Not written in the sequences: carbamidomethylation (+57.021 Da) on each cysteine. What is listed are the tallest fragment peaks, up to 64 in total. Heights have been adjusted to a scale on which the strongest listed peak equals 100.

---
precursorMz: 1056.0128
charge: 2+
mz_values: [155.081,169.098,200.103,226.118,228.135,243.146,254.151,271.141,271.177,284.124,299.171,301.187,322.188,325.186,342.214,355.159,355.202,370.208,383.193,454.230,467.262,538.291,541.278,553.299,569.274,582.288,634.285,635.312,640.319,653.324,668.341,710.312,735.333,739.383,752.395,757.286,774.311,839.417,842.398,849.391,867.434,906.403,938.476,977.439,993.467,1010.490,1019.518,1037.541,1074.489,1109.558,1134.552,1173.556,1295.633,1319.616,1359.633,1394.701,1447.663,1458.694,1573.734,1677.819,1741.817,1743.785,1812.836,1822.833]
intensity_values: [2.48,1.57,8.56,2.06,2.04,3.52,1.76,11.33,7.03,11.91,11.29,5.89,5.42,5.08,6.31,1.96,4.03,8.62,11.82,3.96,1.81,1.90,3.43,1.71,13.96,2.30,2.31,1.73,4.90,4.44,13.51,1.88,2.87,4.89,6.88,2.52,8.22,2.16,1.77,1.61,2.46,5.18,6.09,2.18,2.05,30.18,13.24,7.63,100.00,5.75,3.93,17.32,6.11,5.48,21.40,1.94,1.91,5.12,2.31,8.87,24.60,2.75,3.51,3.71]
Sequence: AGAVAPADVWVPAGNTGM(ox)EPGK (0.99)
Mods: oxidation on M18 | Molecular formula: C92H143N25O30S | Monoisotopic mass: 2110.0153 Da | Precursor error: -2.0 ppm | Explained intensity: 79% | Residues the ladder does not order: A1-A3, G14-N15, G17-E19, P20-K22
Peak annotations: 1074.489 [y11], 1010.490 [y11-CH4SO], 1741.817 [y17], 1359.633 [y13], 1173.556 [y12], 569.274 [internal-PADVW], 668.341 [internal-PADVWV], 284.124 [internal-PAD], 383.193 [internal-PADV], 299.171 [b4], 1677.819 [y17-CH4SO], 370.208 [b5], 200.103 [b3], 1037.541 [b11], 271.177 [a4], 752.395 [b9], 342.214 [a5], 1295.633 [y13-CH4SO], 938.476 [b10], 301.187 [y3], 1109.558 [y12-CH4SO], 906.403 [y9], 1458.694 [y14], 325.186 [internal-VPAG], 653.324 [b8], 735.333 [y7], 155.081 [internal-PG], 1573.734 [y15], 634.285 [y6], 977.439 [y10], 226.118 [internal-PAG], 228.135 [internal-GAV], 355.159 [internal-APAD], 1394.701 [y14-CH4SO], 538.291 [b7], 467.262 [b6], 842.398 [y9-CH4SO], 635.312 [b8-H2O], 169.098 [internal-AP]

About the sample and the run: The material is from Sordaria macrospora. Sample details: material: mycelium; medium: biomalt maize medium (BMM), liquid; time: 3 days growth; extract: anti-TagRFP-T pulldown, in-gel tryptic digest. Cleavage enzyme: trypsin. These spectra were measured on Q Exactive HF. Fragment peaks have been charge-reduced to 1+ wherever their charge could be determined.